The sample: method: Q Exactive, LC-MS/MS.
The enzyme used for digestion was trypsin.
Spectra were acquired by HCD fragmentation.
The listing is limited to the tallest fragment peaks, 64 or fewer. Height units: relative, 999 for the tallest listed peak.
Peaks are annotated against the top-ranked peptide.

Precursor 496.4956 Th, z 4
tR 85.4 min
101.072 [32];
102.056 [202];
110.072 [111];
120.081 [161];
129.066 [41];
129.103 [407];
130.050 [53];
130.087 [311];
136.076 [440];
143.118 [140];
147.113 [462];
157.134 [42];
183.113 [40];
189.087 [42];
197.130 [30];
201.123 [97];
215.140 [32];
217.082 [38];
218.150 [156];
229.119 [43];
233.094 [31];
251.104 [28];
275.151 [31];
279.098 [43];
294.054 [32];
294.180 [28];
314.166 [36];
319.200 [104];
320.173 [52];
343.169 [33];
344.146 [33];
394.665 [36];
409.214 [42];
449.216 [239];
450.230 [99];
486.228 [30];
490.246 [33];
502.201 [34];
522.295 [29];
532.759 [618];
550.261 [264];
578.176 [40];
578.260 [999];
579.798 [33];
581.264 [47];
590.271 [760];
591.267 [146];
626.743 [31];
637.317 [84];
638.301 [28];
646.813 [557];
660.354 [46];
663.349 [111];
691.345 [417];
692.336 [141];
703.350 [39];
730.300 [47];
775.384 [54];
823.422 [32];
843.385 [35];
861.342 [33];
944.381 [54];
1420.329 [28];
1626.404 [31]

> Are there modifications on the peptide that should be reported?
None.

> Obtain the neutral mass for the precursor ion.
From (m/z − 1.00728) × 4 we get 1981.953 Da.

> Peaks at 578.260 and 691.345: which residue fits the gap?
Delta = 113.085; match: leucine or isoleucine (L/I) (residue mass 113.084).

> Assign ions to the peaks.
y1 +K 147.113, y2 +A 218.150, y3 +T 319.200, y9++ 532.759, y10++ +D 590.271, y11++ +L 646.813, y12++ +I 703.350, b2 +RY 320.173, b3 +E 449.216, b4 +E 578.260, b5 +I 691.345, y1-H2O 129.103, y1-NH3 130.087, y2-NH3 201.123, y10-H2O++ 581.264, y11-NH3++ 638.301, a4 550.261, a5 663.349, int(LD) 229.119, int(MT) 233.094, immonium E 102.056, immonium Y 136.076

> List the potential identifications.
RYEEILDAREEEMTAK (confidence 99%)

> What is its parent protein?
Golgin subfamily A member 4 (GOLGA4, Q13439), residues 2058 to 2073.

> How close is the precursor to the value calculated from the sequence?
With a calculated m/z of 496.4927, the error comes to +5.9 ppm.